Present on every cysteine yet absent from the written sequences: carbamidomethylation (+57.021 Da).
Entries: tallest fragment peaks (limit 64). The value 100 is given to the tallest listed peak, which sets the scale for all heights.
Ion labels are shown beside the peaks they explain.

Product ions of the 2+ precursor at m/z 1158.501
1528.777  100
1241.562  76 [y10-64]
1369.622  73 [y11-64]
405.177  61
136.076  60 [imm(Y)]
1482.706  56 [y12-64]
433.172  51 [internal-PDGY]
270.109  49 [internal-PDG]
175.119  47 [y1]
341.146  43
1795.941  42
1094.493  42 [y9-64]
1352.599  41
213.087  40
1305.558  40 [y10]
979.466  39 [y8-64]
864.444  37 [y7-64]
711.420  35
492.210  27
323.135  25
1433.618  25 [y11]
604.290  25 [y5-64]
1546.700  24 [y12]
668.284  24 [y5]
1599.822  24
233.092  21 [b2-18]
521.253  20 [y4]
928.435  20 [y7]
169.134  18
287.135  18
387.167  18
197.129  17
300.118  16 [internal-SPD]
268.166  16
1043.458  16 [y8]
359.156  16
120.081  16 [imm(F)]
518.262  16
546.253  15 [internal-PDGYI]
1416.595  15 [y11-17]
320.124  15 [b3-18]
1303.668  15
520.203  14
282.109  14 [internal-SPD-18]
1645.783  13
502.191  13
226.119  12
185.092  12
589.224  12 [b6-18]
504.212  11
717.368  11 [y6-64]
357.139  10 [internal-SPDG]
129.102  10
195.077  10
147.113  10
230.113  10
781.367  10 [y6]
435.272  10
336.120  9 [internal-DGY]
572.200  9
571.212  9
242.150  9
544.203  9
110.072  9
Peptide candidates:
1) YSSPDGYIQFDDFIM(ox)CSVR (secure, 99%)
Modifications: oxidation on M15
Molecular formula: C102H146N24O34S2
Bonds covered: 9 of 18
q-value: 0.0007
Order taken from the database: Y1-Y7, F10-D11, C16-V18

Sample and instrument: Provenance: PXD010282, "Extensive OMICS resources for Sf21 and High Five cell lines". Species in the dataset: Spodoptera frugiperda and Trichoplusia ni. Proteins were cut into peptides with trypsin. Where isotope peaks gave a fragment's charge, it was converted to its singly charged m/z.